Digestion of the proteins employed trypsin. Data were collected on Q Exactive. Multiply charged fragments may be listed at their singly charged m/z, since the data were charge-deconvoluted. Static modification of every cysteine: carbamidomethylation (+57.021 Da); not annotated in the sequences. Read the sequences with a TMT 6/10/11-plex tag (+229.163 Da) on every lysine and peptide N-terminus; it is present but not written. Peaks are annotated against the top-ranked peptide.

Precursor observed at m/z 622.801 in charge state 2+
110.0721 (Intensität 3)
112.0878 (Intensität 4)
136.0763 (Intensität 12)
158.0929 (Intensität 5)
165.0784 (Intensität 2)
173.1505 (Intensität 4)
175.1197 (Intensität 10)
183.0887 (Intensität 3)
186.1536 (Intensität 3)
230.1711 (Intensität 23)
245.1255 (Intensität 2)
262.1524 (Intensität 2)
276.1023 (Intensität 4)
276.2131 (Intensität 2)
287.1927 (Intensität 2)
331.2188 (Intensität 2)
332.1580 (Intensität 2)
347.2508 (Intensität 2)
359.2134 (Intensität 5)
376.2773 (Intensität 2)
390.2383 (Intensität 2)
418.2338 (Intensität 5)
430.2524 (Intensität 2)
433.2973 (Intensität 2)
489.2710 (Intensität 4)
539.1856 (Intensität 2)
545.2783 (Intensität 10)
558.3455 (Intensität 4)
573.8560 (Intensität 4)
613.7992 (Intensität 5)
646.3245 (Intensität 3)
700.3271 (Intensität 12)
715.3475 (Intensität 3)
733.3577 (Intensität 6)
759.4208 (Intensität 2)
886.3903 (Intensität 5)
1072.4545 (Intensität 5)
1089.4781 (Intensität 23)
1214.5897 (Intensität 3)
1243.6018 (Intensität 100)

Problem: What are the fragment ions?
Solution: y1 +R (175.1197), y2 +S (262.1524), y6 (700.3271), y8 +AD (886.3903), b1 +E (359.2134), b2 +A (430.2524), b3 +D (545.2783), b4 +T (646.3245), b5 +S (733.3577), y1-NH3 (158.0929), y2-NH3 (245.1255), y3-NH3 (332.1580), b5-H2O (715.3475), a1 (331.2188), prec-H2O²⁺ (613.7992), imm(R-NH3) (112.0878), imm(Y) (136.0763), whole tag (230.1711)

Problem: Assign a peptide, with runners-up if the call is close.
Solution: EADTSYSSR (prob. 99%)

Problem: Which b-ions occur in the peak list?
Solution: b1, b2, b3, b4 and b5.